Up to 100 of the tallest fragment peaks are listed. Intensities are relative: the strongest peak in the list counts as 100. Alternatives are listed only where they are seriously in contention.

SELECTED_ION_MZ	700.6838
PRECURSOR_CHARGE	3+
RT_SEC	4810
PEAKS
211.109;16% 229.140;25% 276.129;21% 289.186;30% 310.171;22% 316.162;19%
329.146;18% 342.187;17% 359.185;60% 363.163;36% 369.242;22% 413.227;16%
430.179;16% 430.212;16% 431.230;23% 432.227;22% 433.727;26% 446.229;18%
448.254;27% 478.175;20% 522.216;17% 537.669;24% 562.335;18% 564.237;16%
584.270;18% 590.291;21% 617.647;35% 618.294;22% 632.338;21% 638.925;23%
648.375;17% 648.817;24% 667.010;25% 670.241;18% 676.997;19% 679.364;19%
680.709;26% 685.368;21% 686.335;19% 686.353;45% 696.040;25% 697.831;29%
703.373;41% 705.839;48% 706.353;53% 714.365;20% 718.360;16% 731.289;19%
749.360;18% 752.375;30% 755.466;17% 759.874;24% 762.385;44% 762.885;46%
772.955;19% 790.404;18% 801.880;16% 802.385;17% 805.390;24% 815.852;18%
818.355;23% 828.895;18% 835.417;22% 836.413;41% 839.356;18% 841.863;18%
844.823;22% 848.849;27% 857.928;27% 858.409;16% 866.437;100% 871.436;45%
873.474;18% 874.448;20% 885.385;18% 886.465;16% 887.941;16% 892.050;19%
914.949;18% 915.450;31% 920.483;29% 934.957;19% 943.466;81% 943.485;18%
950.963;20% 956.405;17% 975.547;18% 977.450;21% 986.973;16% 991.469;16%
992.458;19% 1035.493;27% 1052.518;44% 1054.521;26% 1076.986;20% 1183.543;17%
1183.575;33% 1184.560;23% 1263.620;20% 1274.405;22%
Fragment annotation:
- y8, 866.437
- y8^2, 433.727
- y9 +W, 1052.518
- y10 +M, 1183.543
- y11^2 +I, 648.817
- y12^2 +N, 705.839
- y13^2 +L, 762.385
- y15^2 +AF, 871.436
- y16^2 +S, 914.949
- y17^2 +G, 943.466
- y18^3 +L, 667.010
- y9-NH3, 1035.493
- y17-NH3^2, 934.957
- b14-H2O^2, 790.404
- int. GSAF, 363.163
- y13^2 13C, 762.885
- y16^2 13C, 915.450
Best match: TLGSAFLNIMWPHEIAN[Deamidated]GK, moderate

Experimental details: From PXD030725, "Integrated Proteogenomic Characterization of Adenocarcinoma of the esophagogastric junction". Species: Homo sapiens. The sample: material: esophagogastric junction tissue. The digestion used trypsin. Instrument: autoflex.